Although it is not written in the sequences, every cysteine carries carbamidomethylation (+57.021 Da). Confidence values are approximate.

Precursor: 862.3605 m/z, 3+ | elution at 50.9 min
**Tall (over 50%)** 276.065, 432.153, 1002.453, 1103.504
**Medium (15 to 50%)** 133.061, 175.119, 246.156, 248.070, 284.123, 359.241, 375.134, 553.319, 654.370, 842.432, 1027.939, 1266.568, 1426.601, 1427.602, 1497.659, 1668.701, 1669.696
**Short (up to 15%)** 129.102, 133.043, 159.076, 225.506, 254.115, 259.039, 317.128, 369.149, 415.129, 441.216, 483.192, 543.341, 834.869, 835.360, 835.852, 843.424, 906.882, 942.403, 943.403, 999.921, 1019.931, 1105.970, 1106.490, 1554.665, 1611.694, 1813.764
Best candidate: DCVGVGGGAGSGGGACYTCGMTGHIAR
Estimated confidence: very high, 99%
Molecular formula: C101H161N35O37S4
Error: -3.0 ppm
Explained intensity: 76%
Source protein: CCHC-type domain-containing protein (A0A3Q7FFT5)
Fragment assignments: [(133.04, "immonium C(cam)"), (159.08, "internal TG"), (175.12, "y1"), (246.16, "y2"), (248.07, "a2"), (276.07, "b2"), (317.13, "internal CVG"), (359.24, "y3"), (375.13, "b3"), (432.15, "b4"), (553.32, "y5"), (654.37, "y6"), (842.43, "y8"), (906.88, "y18^2"), (942.40, "y19^2"), (1002.45, "y9"), (1027.94, "y22^2"), (1103.50, "y10"), (1105.97, "y24^2"), (1266.57, "y11"), (1426.60, "y12"), (1427.60, "y12 isotope"), (1497.66, "y13"), (1554.67, "y14"), (1611.69, "y15"), (1668.70, "y16"), (1669.70, "y16 isotope")]

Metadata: The origin of the sample is Solanum lycopersicum. Conditions of this sample: strain: Micro-Tom; material: stamens from 10 mm floral buds. Proteolytic enzyme: trypsin. The mass spectrometer was Q Exactive.